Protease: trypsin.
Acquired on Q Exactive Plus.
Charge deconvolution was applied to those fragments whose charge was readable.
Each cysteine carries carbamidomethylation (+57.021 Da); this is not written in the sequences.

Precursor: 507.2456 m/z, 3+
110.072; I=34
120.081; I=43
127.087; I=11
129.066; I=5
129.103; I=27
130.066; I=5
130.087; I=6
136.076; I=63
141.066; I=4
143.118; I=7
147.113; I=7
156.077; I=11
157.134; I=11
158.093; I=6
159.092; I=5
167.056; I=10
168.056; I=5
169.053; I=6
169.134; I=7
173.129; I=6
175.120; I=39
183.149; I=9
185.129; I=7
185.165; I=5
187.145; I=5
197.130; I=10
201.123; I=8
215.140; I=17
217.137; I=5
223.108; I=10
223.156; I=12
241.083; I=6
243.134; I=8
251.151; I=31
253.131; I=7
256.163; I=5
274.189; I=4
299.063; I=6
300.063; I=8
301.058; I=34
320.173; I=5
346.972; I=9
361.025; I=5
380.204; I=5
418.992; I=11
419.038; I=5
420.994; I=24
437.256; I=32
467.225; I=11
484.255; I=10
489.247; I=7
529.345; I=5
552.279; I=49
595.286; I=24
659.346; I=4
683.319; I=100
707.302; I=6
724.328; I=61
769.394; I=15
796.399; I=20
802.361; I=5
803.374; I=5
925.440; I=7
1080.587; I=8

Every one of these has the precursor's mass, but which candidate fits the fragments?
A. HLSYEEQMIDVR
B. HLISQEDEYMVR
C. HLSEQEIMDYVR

(C)
Number of matched b and y ions: 3 for A, 3 for B and 11 for C.

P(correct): 99%
Marked peaks:
683.319 y5
136.076 immonium Y
724.328 b6
552.279 y4
175.120 y1
110.072 immonium H
437.256 y3
251.151 b2
595.286 b5
796.399 y6
215.140 internal-EI-CO
223.156 a2
467.225 b4
243.134 internal-EI
201.123 internal-LS
925.440 y7
158.093 y1-NH3
707.302 b6-NH3
173.129 internal-LS-CO
320.173 b3-H2O
274.189 y2